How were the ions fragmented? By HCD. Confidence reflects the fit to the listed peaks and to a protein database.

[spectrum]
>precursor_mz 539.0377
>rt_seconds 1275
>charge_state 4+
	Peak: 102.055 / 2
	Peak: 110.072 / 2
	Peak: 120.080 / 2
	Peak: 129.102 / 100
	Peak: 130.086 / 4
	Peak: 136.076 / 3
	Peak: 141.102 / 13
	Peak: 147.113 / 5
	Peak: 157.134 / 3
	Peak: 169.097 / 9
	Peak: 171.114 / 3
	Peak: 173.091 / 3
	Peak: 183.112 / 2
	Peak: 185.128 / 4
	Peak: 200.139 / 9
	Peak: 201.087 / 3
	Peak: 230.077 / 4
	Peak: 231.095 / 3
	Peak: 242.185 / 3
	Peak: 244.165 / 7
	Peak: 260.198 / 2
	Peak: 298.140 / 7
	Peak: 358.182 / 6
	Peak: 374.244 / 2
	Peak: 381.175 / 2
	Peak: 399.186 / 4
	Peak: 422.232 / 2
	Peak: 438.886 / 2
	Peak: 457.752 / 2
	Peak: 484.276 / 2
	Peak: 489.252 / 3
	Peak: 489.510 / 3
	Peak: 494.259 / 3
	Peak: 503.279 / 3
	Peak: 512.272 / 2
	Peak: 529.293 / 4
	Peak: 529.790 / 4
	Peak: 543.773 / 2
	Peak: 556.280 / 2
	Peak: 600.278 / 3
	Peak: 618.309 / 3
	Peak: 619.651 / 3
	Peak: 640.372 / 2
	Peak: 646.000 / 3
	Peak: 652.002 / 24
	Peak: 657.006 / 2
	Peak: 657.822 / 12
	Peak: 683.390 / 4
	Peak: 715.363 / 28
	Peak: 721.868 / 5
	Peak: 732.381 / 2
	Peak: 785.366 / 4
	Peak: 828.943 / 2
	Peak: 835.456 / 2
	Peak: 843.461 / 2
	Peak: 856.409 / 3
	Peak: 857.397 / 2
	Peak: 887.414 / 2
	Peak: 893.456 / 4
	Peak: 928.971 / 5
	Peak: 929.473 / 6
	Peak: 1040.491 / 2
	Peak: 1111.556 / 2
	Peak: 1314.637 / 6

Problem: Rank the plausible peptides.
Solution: AKPAETLKPMGN[+0.9840]AKPDENLK (almost certain)

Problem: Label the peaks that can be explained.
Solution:
imm(E): 102.06
y1-H2O: 129.10
y1-NH3: 130.09
y1: 147.11
b2-NH3: 183.11
b2: 200.14
y2-H2O: 242.19
y2: 260.20
int. PAE: 298.14
y6++: 358.18
y3: 374.24
int. PAET: 399.19
y7++: 422.23
y12+++: 438.89
y8++: 457.75
y18++++: 489.25
y4: 503.28
int. PAETL: 512.27
y10++: 543.77
int. PMGN[+0.9840]AK: 600.28
y5: 618.31
y17+++: 619.65
y18+++: 652.00
y12++: 657.82
y6: 715.36
y13++: 721.87
y15++: 828.94
y7: 843.46
y16++: 893.46
y17++: 928.97
y17++ isotope: 929.47
y12: 1314.64